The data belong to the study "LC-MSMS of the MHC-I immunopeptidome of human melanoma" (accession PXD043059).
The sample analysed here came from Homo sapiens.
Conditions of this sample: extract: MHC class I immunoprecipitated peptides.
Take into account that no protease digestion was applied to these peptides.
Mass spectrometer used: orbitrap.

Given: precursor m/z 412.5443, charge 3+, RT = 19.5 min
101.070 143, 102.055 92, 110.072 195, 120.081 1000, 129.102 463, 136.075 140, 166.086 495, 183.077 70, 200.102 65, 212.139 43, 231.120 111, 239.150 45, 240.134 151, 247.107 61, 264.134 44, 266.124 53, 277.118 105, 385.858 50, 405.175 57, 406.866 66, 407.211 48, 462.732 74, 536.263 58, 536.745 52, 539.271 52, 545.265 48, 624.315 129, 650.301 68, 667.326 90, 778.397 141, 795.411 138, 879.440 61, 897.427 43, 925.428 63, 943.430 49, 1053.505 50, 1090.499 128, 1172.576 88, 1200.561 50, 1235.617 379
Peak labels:
166.086  y1
277.118  y2-H2O
405.175  y3-H2O
1090.499  y8-NH3
545.265  y8-H2O²⁺
239.150  b2-H2O
240.134  b2-NH3
120.081  b2-H2O²⁺
795.411  b6-H2O
462.732  b7-NH3²⁺
1053.505  b8-NH3
406.866  parent-NH3³⁺
1235.617  parent
266.124  int(HQ)
101.070  imm. Q
102.055  imm. E
110.072  imm. H
136.075  imm. Y
Potential peptides:
#1 KQYQKHQEF, 60%